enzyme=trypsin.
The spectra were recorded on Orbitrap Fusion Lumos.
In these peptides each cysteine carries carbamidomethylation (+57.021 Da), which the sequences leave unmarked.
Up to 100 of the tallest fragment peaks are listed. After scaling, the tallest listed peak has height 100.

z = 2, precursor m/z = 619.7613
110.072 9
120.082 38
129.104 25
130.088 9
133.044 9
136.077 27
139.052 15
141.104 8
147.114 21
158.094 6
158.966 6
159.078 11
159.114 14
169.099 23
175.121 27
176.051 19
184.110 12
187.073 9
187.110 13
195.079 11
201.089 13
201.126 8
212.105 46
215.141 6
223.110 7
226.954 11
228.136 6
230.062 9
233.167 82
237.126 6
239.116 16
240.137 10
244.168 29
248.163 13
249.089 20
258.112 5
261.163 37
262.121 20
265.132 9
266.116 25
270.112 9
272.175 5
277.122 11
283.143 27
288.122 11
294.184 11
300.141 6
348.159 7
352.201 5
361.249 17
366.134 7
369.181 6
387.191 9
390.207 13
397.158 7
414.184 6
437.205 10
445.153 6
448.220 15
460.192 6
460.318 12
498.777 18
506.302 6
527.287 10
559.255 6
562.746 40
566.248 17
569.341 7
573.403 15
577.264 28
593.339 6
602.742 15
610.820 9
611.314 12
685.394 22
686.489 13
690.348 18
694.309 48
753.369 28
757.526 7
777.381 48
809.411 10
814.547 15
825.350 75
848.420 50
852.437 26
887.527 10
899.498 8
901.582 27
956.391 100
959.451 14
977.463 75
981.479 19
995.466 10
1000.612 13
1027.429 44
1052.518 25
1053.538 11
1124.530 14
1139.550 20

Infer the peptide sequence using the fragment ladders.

Precursor at m/z 619.7613 and 2+, hence neutral mass 1237.508 Da.

y-ion series, C-terminus onward, starting at 19.018 (water plus a proton):
y1 175.121: +156.103 = R
y3 437.205: +262.084 = a gap (could be D + F, or M + M, in either order)
y4 566.248: +129.043 = E
y5 694.309: +128.061 = Q
y6 825.350: +131.041 = M
y7 956.391: +131.041 = M
y8 1027.429: +71.038 = A
The gap from the last y ion to the whole peptide (MH+) is 211.09, which corresponds to a gap (could be N + P, in either order)

b series, read from the N-terminus, beginning at a proton (1.007):
b2 212.105: +211.098 = a gap (could be N + P, in either order)
b3 283.143: +71.038 = A
b4 414.184: +131.041 = M

Reading, N- to C-terminus: (211.098 Da)AMMQE(262.084 Da)R (unresolved stretches are given as masses).

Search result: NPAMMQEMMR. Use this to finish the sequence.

211.098 = NP (calculated 211.096)
262.084 = MM (calculated 262.081)
Whole peptide: calculated 1237.508 Da, measured 1237.508.

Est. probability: 0.99
Explained peaks: y1 at 175.12, y3 at 437.21, y4 at 566.25, y5 at 694.31, y6 at 825.35, y7 at 956.39, y8 at 1027.43, y9++ at 562.75, b2 at 212.11, b3 at 283.14, b4 at 414.18, y1-NH3 at 158.09, b2-NH3 at 195.08, b3-H2O at 265.13, b3-NH3 at 266.12, b4-NH3 at 397.16, a2 at 184.11, internal-PAM at 300.14
Another precursor seems to contribute: LFEASIETGDR (2+, m/z 619.31): b2 at 261.16, b3 at 390.21, y4 at 448.22, y5 at 577.26, y6 at 690.35, y7 at 777.38, y8 at 848.42, y9 at 977.46, y10 at 1124.53